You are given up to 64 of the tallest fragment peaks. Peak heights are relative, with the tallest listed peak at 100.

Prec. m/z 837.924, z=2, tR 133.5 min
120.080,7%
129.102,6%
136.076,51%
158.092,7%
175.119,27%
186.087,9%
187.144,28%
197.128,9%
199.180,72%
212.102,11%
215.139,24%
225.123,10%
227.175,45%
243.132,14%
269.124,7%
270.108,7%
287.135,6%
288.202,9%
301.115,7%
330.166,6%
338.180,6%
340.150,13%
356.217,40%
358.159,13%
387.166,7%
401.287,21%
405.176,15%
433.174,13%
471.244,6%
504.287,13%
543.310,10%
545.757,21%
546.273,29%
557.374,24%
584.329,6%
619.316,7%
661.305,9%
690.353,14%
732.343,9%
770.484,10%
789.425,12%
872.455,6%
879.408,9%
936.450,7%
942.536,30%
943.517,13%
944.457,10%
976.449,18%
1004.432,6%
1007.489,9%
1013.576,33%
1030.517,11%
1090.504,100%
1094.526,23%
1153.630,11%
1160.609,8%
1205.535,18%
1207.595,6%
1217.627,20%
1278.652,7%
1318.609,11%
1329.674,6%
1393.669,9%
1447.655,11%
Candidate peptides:
* TLDQGM(ox)AGDNVGVLLR - very high
Modified residues: oxidation on M6 | Calculated mass: 1673.8407 Da | Precursor neutral mass: 1673.833 Da
Assignments:
m/z 175.119: y1
m/z 288.202: y2
m/z 401.287: y3
m/z 557.374: y5
m/z 770.484: y7
m/z 942.536: y9
m/z 1013.576: y10
m/z 1160.609: y11
m/z 1217.627: y12
m/z 215.139: b2
m/z 330.166: b3
m/z 158.092: y1-NH3
m/z 1153.630: y12-CH4SO
m/z 197.128: b2-H2O
m/z 187.144: a2
m/z 301.115: int. DQG

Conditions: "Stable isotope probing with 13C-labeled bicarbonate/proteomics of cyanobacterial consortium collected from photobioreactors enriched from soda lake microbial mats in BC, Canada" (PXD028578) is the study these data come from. The sample originates from Phormidium sp. OSCR. The sample: material: cell pellet; treatment: 13C-bicarbonate (2% 13C); setting: stirred photobioreactor, 16:8 h light:dark. Digestion was done with trypsin. Instrument: Q Exactive; fragmentation: HCD.